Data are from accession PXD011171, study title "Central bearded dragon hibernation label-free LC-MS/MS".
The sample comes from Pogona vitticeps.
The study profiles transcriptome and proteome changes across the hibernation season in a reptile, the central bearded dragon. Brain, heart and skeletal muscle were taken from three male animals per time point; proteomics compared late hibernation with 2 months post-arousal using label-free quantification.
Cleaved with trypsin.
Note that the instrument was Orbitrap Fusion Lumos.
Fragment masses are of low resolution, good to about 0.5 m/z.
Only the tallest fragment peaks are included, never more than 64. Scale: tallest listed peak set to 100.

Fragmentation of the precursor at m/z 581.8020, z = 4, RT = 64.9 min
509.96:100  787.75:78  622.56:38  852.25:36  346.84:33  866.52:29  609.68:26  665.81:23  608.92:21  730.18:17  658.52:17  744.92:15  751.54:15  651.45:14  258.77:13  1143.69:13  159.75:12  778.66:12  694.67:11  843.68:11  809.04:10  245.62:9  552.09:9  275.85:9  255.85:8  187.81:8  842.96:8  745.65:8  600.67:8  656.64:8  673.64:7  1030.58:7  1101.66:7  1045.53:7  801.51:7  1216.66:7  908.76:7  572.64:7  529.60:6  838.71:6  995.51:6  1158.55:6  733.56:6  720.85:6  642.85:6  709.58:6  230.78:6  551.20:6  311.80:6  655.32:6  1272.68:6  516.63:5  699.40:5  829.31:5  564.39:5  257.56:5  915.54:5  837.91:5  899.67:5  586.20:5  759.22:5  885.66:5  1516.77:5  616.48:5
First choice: SVTKLEKSIDDLEDELYAQK, probability 90%
PTMs: none
Calculated mass: 2323.1795 Da
Error: -0.3 ppm
From protein: Tropomyosin alpha-1 chain isoform X22 (TPM1, A0ABM5EYB5)
Location: 245-264
Species: Pogona vitticeps
Neutral mass: 2323.179 Da
Residues whose order the peaks leave open: S1-L5, K7-D10, Y17-K20
Peaks accounted for:
| m/z | ion |
|---|---|
| 622.56 | y5 |
| 311.80 | y5++ |
| 751.54 | y6 |
| 866.52 | y7 |
| 995.51 | y8 |
| 529.60 | b5 |
| 658.52 | b6 |
| 1101.66 | b10 |
| 1216.66 | b11 |
| 608.92 | b11++ |
| 665.81 | b12++ |
| 730.18 | b13++ |
| 787.75 | b14++ |
| 852.25 | b15++ |
| 908.76 | b16++ |
| 733.56 | y6-H2O |
| 656.64 | b12-H2O++ |
| 778.66 | b14-H2O++ |
| 842.96 | b15-H2O++ |
| 899.67 | b16-H2O++ |